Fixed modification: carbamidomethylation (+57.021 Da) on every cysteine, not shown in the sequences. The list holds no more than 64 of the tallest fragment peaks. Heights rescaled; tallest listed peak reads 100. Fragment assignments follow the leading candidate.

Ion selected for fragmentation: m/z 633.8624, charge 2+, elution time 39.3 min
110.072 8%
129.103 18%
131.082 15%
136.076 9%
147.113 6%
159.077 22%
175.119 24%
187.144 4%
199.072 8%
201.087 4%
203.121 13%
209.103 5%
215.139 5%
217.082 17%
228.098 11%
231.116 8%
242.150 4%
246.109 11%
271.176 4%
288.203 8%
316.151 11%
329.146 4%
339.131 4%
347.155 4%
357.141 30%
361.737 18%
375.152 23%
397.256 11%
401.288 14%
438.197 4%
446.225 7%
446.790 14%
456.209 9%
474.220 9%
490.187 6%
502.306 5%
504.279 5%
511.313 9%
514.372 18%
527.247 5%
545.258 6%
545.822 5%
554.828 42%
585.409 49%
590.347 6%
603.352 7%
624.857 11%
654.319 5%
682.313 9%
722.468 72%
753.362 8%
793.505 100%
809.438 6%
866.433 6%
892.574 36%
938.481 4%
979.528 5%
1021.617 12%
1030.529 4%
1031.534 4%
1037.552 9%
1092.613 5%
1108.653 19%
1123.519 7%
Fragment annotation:
ion	m/z
y1 +R	175.119
y2 +L	288.203
y3 +L	401.288
y4 +L	514.372
y5 +A	585.409
y6 +H	722.468
y6^2	361.737
y7 +A	793.505
y7^2	397.256
y8 +V	892.574
y8^2	446.790
y9 +E	1021.617
y9^2	511.313
y10 +S	1108.653
y10^2	554.828
y11^2 +A	590.347
b2 +SA	159.077
b3 +S	246.109
b4 +E	375.152
b5 +V	474.220
b6 +A	545.258
b7 +H	682.313
b9 +AL	866.433
b10 +L	979.528
b11 +L	1092.613
y2-NH3	271.176
y9-H2O^2	502.306
y10-H2O^2	545.822
b3-H2O	228.098
b4-H2O	357.141
b5-H2O	456.209
b6-H2O	527.247
a2	131.082
a4	347.155
a5	446.225
a7	654.319
parent-H2O^2	624.857
int. SE-H2O	199.072
int. AH	209.103
int. SE	217.082
int. SEV	316.151
immonium H	110.072
ID: SASEVAHALLLR
Posterior probability: 0.99
Monoisotopic mass: 1265.7092 Da
Share of listed intensity explained: 84%
Bonds covered: 11 of 11
Precursor neutral mass: 1265.710 Da
Order taken from the database: none

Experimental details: This one is from Homo sapiens. Fragmentation technique: HCD.